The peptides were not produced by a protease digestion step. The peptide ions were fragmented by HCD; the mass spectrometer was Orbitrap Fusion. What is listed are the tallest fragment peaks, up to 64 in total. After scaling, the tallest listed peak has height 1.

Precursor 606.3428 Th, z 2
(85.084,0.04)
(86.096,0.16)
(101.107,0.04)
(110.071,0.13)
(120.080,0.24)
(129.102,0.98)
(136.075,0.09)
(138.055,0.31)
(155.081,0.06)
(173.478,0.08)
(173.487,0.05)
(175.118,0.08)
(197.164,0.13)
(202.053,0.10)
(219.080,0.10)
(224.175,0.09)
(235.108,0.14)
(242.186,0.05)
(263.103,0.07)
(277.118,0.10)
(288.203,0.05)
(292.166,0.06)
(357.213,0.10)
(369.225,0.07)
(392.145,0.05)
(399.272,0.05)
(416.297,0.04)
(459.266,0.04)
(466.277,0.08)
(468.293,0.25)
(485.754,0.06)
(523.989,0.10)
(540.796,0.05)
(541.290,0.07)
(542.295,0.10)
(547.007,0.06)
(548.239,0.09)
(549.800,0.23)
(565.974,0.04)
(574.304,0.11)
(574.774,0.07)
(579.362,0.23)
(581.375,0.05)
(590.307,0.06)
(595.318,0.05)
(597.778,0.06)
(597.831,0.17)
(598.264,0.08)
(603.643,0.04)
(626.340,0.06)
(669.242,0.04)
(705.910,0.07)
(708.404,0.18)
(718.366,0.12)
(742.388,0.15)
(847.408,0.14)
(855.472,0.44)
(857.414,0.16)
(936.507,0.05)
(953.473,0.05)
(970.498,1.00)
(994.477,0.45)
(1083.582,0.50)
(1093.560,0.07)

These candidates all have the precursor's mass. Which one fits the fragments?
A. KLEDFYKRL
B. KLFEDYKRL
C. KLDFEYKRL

C
Matched ions (b and y): 9 for A, 9 for B and 12 for C.

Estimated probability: 99%
Peak identities: y7 at 970.498, y8 at 1083.582, y6 at 855.472, Imm-F at 120.080, y4 at 579.362, y5 at 708.404, precursor-NH3^2 at 597.831, Imm-L/I at 86.096, int. DF-CO at 235.108, int. FE at 277.118, b3 at 357.213, y8^2 at 542.295, Imm-Y at 136.075, b2-H2O at 224.175, int. DF at 263.103, y7^2 at 485.754, int. YK at 292.166, y2 at 288.203, y7-NH3 at 953.473, b8^2 at 540.796, int. DFE at 392.145, b2 at 242.186, y3-NH3 at 399.272, y3 at 416.297, a1 at 101.107